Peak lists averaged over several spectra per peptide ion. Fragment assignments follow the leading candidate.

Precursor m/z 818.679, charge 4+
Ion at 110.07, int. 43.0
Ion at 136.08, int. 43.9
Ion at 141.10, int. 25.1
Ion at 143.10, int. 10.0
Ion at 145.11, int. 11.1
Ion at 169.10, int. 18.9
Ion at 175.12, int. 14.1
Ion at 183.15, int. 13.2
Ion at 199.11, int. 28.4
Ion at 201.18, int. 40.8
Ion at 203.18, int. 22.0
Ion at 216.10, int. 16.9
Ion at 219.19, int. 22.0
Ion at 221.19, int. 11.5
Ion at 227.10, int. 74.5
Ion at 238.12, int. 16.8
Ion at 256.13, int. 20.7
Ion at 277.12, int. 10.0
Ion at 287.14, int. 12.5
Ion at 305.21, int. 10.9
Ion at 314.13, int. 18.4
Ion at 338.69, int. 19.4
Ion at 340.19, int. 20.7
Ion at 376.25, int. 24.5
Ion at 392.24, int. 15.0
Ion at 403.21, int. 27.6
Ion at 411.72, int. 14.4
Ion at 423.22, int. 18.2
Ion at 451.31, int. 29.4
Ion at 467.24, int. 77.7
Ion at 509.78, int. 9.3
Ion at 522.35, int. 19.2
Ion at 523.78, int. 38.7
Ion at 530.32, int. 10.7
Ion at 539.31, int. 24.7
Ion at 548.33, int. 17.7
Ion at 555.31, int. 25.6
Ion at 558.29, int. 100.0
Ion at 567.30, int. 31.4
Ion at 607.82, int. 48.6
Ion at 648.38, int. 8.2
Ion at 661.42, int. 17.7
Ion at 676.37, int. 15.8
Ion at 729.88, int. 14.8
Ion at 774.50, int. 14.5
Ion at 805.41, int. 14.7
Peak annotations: 451.31: y1; 522.35: y2; 376.25: b1; 539.31: b2; 676.37: b3; 338.69: b3++; 805.41: b4; 403.21: b4++; 467.24: b5++; 523.78: b6++; 567.30: b7++; 729.88: b10++; 558.29: b7-H2O++; 607.82: b8-H2O++; 648.38: a3; 141.10: internal PA-CO; 169.10: internal PA; 199.11: internal PE-CO; 216.10: internal TN; 227.10: internal PE; 238.12: internal PAS-H2O; 256.13: internal PAS; 277.12: internal FE; 287.14: internal TNA; 340.19: internal PEI; 110.07: H immonium; 136.08: Y immonium; 305.21: tag ion
First choice: [iTRAQ8plex]-AYHEQLSVPEITNAVFEPASMMAK[iTRAQ8plex], probability 0.90
Modifications: an iTRAQ 8-plex tag on the N-terminus and an iTRAQ 8-plex tag on K24 | Chemical formula: C132[13C]14H231N35[15N]2O43S2 | Calculated monoisotopic mass: 3270.6878 Da | Explained intensity: 73% | Backbone bonds with an ion: 10 of 23

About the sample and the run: The sample originates from Arabidopsis thaliana. Fragmentation = HCD.